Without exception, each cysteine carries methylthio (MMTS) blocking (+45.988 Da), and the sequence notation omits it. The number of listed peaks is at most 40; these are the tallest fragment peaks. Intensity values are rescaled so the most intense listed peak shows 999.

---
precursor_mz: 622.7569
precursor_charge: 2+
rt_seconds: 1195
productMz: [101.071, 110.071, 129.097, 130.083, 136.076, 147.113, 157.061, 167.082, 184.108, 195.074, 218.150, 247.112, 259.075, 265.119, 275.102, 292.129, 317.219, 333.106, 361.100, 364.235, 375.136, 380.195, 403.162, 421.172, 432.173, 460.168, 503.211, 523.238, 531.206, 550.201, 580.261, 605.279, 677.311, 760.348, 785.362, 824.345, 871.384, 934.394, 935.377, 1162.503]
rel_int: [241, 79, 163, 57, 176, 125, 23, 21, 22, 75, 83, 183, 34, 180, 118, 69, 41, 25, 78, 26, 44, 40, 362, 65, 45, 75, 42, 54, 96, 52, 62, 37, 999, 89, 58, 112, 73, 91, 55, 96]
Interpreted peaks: 147.113 = y1 +K, 218.150 = y2 +A, 317.219 = y3 +V, 523.238 = y5 +GC, 580.261 = y6 +G, 677.311 = y7 +P, 824.345 = y8 +M(+15.99), 421.172 = b3 +EYQ, 760.348 = y8-CH4SO, 935.377 = y9-NH3, 275.102 = b2-H2O, 403.162 = b3-H2O, 550.201 = b4-H2O, 265.119 = a2, 292.129 = int YQ, 361.100 = int PGGC, 460.168 = int PGGCV, 531.206 = int PGGCVA, 101.071 = immonium Q, 136.076 = immonium Y
Candidates, best first:
#1 EYQM(+15.99)PGGCVAK, 99%
Mods: oxidation on M4
Formula: C51H81N13O17S3
Calculated monoisotopic mass: 1243.5036 Da
Bond coverage: 7 of 10
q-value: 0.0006
Measured neutral mass: 1243.499 Da

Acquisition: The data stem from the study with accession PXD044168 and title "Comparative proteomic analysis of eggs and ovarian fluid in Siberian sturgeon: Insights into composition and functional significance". Species of origin: Acipenser baerii. The proteins were cleaved with trypsin. Which instrument? Orbitrap Exploris 480.